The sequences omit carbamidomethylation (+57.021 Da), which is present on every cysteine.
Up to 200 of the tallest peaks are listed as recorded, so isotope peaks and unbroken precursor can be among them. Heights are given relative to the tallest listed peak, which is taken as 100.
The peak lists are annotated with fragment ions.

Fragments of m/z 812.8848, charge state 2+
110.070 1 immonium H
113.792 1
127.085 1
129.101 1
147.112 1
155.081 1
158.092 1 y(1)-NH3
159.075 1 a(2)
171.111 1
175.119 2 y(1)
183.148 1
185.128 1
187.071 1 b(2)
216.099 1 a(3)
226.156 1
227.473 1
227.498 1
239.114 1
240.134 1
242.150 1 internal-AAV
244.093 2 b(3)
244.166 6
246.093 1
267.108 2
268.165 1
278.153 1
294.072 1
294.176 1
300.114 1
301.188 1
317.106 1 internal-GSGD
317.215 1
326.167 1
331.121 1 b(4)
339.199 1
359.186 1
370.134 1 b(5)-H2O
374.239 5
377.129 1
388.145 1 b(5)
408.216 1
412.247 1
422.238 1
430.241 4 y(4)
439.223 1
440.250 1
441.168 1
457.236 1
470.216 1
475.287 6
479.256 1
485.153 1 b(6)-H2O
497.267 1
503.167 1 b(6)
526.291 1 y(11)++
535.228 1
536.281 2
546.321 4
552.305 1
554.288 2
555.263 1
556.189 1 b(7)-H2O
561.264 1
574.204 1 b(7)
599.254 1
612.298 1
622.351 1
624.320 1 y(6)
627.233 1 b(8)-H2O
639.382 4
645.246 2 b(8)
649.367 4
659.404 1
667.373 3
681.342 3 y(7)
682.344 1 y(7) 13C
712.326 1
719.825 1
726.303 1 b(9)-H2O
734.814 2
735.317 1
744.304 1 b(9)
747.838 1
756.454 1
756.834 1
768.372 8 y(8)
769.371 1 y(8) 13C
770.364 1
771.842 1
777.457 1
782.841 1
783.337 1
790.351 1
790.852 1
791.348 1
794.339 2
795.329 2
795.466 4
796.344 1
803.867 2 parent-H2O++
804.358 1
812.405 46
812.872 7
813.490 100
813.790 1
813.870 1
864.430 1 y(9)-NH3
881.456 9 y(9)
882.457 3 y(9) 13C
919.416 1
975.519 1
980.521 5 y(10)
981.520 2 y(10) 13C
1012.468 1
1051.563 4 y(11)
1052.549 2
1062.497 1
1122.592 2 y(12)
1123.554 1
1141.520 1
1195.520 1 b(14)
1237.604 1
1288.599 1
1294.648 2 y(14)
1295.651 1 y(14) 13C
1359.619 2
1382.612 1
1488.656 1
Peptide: DAGSGDAAVLSGGHPSAR (99%)
Mods: none; Molecular formula: C65H105N23O26; Calculated mass: 1623.7601 Da; Precursor mass error: -3.1 ppm; Share of listed intensity explained: 21%; Precursor neutral mass: 1623.755 Da; Residues the ladder does not order: D1-A2, G13-H14, P15-A17

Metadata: Sampled organism(s): Bos taurus. Sample conditions: strain: Holstein; material: rumen epithelium. The sample was digested using trypsin. Fragment spectra were generated by HCD and measured on Q Exactive HF.